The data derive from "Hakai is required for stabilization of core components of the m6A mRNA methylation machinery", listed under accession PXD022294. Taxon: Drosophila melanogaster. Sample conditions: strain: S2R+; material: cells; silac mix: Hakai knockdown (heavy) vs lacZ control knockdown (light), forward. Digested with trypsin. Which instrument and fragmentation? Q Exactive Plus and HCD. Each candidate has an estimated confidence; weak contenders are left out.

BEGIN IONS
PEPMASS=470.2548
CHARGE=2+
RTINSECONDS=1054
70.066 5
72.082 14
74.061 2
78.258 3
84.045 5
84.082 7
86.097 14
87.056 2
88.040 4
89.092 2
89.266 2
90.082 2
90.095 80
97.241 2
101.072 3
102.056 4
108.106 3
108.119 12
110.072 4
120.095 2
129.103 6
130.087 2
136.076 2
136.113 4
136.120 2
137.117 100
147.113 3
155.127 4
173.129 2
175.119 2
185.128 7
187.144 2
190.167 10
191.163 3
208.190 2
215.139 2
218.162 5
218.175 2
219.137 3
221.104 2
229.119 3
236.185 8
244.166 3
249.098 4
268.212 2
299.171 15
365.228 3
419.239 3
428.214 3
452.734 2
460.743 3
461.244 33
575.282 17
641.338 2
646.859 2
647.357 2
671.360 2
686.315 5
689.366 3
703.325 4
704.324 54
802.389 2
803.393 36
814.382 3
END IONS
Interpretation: K[Label:13C(6)15N(2)]VEFENR[Label:13C(6)15N(4)]
Confidence in the match: near certain, 99%
Competing matches: none
Molecular formula: C28[13C]12H64N6[15N]6O13 | Monoisotopic mass: 938.4940 Da | Error: +1.1 ppm | Matched intensity: 32% | Cleavages seen: 6 of 6 | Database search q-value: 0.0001 | From protein: Integrator complex subunit 11 (IntS11, Q9VAH9) | Location: 369-375
Peak identities: imm. V (72.082), imm. E-H2O (84.045), imm. N (87.056), imm. E (102.056), y1 (185.128), a2 (208.190), b2-H2O (218.175), b2 (236.185), y2 (299.171), b3 (365.228), y3 (428.214), y4 (575.282), b5 (641.338), y5-H2O (686.315), y5 (704.324), y6 (803.393)